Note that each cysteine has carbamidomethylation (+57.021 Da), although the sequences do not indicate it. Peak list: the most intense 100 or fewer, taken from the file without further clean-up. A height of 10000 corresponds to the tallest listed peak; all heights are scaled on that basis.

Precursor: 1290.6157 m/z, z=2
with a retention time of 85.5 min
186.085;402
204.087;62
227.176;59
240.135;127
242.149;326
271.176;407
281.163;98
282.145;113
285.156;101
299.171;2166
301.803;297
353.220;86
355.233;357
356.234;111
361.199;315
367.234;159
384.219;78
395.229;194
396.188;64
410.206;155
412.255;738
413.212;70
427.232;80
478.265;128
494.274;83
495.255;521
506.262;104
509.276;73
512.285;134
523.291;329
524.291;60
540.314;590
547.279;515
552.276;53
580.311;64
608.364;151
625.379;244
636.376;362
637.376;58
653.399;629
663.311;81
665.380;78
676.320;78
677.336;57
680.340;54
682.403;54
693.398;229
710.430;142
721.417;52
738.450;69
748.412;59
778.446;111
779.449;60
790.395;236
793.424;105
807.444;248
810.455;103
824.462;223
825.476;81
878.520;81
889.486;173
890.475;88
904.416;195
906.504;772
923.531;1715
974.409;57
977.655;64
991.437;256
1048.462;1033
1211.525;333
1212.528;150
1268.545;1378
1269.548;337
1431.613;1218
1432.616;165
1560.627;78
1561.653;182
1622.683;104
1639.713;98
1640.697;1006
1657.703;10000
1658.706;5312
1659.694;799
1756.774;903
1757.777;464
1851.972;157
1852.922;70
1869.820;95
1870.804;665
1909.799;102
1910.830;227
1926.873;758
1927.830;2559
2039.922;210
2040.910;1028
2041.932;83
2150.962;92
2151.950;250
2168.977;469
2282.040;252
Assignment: NALLQLGNVPEYGYGSNNEWWR 99%
Molecular formula: C117H166N32O35
Matched intensity: 81%
Backbone bonds with an ion: 16 of 21
Precursor neutral mass: 2579.217 Da
Order not fixed by the main ion series: N1-A2, P10-E11, S16-N18, W21-R22
Labelled peaks:
* 361.199 = y2
* 547.279 = y3
* 676.320 = y4
* 991.437 = y7
* 1048.462 = y8
* 1211.525 = y9
* 1268.545 = y10
* 1431.613 = y11
* 1657.703 = y13
* 1756.774 = y14
* 1870.804 = y15
* 1927.830 = y16
* 2040.910 = y17
* 2168.977 = y18
* 186.085 = b2
* 299.171 = b3
* 412.255 = b4
* 540.314 = b5
* 653.399 = b6
* 824.462 = b8
* 923.531 = b9
* 974.409 = y7-NH3
* 2150.962 = y18-H2O
* 2151.950 = y18-NH3
* 281.163 = b3-H2O
* 282.145 = b3-NH3
* 395.229 = b4-NH3
* 523.291 = b5-NH3
* 636.376 = b6-NH3
* 693.398 = b7-NH3
* 807.444 = b8-NH3
* 906.504 = b9-NH3
* 271.176 = a3
* 227.176 = int. LL
* 242.149 = int. LQ
* 285.156 = int. LGN
* 355.233 = int. LLQ
* 413.212 = int. QLGN
* 356.234 = int. LLQ iso1
* 524.291 = b5-NH3 iso1
* 637.376 = b6-NH3 iso1
* 1212.528 = y9 iso1
* 1269.548 = y10 iso1
* 1432.616 = y11 iso1
* 1658.706 = y13 iso1
* 1757.777 = y14 iso1

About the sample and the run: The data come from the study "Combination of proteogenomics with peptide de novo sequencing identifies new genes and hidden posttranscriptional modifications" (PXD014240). The sample was prepared from Sordaria macrospora. Protein cleavage by trypsin.